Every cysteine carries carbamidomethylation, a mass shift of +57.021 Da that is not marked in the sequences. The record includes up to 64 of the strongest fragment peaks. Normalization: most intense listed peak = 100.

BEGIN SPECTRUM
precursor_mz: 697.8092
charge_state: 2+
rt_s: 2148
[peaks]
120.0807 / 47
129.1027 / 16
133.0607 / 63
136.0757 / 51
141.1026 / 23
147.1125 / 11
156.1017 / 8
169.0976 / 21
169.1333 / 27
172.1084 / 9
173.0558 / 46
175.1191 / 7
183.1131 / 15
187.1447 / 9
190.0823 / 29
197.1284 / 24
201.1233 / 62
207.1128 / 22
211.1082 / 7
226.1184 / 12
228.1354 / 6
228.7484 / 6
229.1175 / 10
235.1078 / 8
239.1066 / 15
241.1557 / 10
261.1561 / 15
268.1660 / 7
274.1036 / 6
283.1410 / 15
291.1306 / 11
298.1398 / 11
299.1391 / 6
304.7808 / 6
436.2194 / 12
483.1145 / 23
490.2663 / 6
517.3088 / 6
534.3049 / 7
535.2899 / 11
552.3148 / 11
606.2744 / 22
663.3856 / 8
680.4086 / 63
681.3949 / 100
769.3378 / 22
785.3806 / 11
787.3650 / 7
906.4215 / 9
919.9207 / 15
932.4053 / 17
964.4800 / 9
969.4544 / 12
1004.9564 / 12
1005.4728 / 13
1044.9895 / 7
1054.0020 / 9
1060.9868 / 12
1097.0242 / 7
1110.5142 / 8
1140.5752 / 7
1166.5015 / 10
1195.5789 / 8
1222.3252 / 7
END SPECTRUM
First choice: EVSFYYSEENK [99%]
Chemical formula: C63H87N13O23
Theoretical neutral mass: 1393.6038 Da
Share of listed intensity explained: 27%
Bonds covered: 6 of 10
Protein: Insulin-like growth factor 1 receptor (IGF1R, P08069)
Protein's organism: Homo sapiens
Precursor neutral mass: 1393.604 Da
Fragment ions:
- y1, 147.11
- y2, 261.16
- y5, 606.27
- y6, 769.34
- y7, 932.41
- y9, 1166.50
- b2, 229.12
- y1-H2O, 129.10
- b2-H2O, 211.11
- b3-H2O, 298.14
- a2, 201.12
- imm. F, 120.08
- imm. Y, 136.08

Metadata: Taxonomy: Homo sapiens. The sample: strain: SMS-CTR; material: rhabdomyosarcoma cell line; genotype: HRAS Q61K mutant; extract: multiplexed kinase inhibitor bead enrichment. The digestion used trypsin. How were the spectra acquired? On Q Exactive HF, using HCD.